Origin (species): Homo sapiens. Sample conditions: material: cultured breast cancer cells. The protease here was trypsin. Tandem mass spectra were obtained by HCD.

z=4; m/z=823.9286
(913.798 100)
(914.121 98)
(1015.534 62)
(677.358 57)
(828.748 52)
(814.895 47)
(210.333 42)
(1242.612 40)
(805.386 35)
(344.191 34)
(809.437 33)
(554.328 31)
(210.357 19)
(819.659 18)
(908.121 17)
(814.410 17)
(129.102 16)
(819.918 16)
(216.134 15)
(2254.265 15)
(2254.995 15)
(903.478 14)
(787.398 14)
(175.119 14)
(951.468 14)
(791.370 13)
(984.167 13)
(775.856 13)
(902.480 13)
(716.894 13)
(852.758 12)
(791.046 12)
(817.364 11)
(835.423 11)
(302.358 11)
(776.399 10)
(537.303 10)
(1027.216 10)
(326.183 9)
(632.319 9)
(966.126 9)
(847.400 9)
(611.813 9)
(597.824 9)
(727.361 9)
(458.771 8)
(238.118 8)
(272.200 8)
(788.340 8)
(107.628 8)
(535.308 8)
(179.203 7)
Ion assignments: 175.12 -> y1, 716.89 -> y12++, 902.48 -> y15++, 1015.53 -> y17++, 677.36 -> y17+++, 1242.61 -> y21++, 828.75 -> y21+++, 913.80 -> y24+++, 951.47 -> y25+++, 216.13 -> b2, 344.19 -> b3, 554.33 -> b5, 809.44 -> b8, 632.32 -> b12++, 326.18 -> b3-H2O, 537.30 -> b5-NH3, 819.66 -> p-NH3++++
Peptide candidates:
1) SKQPLPSAPENNPEEELASKQKNEESKKR (confidence 90%)
Mods: none; Calculated monoisotopic mass: 3291.6695 Da; Bonds covered: 9 of 28; Species: Homo sapiens; Neutral mass: 3291.685 Da